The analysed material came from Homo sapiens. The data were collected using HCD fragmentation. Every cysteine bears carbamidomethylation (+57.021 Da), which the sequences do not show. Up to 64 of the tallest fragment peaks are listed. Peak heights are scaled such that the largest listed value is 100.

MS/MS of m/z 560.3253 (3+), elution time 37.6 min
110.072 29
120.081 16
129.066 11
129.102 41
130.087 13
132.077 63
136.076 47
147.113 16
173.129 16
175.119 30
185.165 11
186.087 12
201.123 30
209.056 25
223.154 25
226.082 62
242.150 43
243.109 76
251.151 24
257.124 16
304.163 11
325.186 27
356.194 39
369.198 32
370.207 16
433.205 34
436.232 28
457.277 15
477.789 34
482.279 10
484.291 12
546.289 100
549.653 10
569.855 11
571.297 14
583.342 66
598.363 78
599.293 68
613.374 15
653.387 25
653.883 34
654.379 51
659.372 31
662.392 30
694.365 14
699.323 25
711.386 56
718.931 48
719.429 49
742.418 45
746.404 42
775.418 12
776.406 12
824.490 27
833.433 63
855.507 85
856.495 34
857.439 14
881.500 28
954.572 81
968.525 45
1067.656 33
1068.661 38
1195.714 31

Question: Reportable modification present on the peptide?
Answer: No.

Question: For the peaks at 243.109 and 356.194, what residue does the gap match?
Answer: The peaks are 113.085 apart, matching leucine or isoleucine (L/I) with residue mass 113.084.

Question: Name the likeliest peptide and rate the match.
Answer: NQLQGAIVIERPNVK, 99%

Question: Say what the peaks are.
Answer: 129.102 y1-18; 130.087 y1-17; 147.113 y1; 226.082 b2-17; 242.150 int. GAI; 243.109 b2; 257.124 int. QGA; 356.194 b3; 370.207 int. QLQ; 457.277 y4; 477.789 y8(2+); 569.855 y10(2+); 598.363 y11(2+); 613.374 y5; 653.387 y12-18(2+); 653.883 y12-17(2+); 654.379 y12-17(2+) 13C; 662.392 y12(2+); 718.931 y13(2+); 719.429 y13(2+) 13C; 742.418 y6; 855.507 y7; 954.572 y8; 1067.656 y9; 1068.661 y9 13C; 1195.714 y11

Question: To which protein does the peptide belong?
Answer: Vacuolar protein sorting-associated protein 4B (VPS4B, O75351), residues 118 to 132.